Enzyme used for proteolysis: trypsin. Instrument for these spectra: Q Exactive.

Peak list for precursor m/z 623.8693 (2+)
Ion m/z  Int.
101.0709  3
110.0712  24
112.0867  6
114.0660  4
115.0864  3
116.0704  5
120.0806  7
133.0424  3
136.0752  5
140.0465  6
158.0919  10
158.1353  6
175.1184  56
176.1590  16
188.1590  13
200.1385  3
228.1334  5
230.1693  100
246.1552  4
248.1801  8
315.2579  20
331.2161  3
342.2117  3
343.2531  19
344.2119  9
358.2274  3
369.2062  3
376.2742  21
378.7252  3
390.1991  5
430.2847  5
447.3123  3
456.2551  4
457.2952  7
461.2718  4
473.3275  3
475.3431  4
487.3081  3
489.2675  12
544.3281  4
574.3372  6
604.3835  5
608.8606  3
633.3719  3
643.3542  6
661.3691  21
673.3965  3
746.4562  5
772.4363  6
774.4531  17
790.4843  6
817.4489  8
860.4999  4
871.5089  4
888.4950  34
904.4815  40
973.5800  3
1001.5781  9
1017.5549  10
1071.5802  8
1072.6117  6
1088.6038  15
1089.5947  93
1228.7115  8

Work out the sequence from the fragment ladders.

The precursor has m/z 623.8693 and charge 2+, which gives a neutral mass of 1245.724 Da.

y ions read from the C-terminal end; the starting point is water plus a proton (19.018):
y1 175.1184: +156.1006 = R
y2 246.1552: +71.0368 = A
y? 673.3965: +427.2413 = a gap (residues unknown)
y? 817.4489: +144.0524 = a gap consistent with G + S
y? 904.4815: +87.0326 = S
End of the y ladder to MH+: 342.25 = L/I with the terminal +229.16

b ladder from the N-terminus, baseline proton = 1.007:
b1 343.2531: +342.2458 = L/I with the terminal +229.16
b2 430.2847: +87.0316 = S
b3 487.3081: +57.0234 = G
b4 574.3372: +87.0291 = S
b5 661.3691: +87.0319 = S
b6 774.4531: +113.0840 = L/I
b7 888.4950: +114.0419 = N
b8 1001.5781: +113.0831 = L/I
b9 1072.6117: +71.0336 = A
Interval from the last b ion to the full peptide (MH+ less H2O): 156.11 = R

We match the spectrum to [TMT6plex]-ISGSSLNLAR, calculated mass 1245.724 Da. Note that the steps do not separate L from I.

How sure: 0.99
Identified fragments: intact tag at 230.1693, y1 at 175.1184, y9 at 904.4815, b7 at 888.4950, b5 at 661.3691, a1 at 315.2579, b1 at 343.2531, b6 at 774.4531, y1-NH3 at 158.0919, b8 at 1001.5781, y8 at 817.4489, b4 at 574.3372, immonium R-NH3 at 112.0867, b9 at 1072.6117, b5-H2O at 643.3542, b2 at 430.2847, a6 at 746.4562, y2 at 246.1552, y4-NH3 at 456.2551, a7 at 860.4999, y6 at 673.3965, b3 at 487.3081, y3-NH3 at 342.2117, a5 at 633.3719, a8 at 973.5800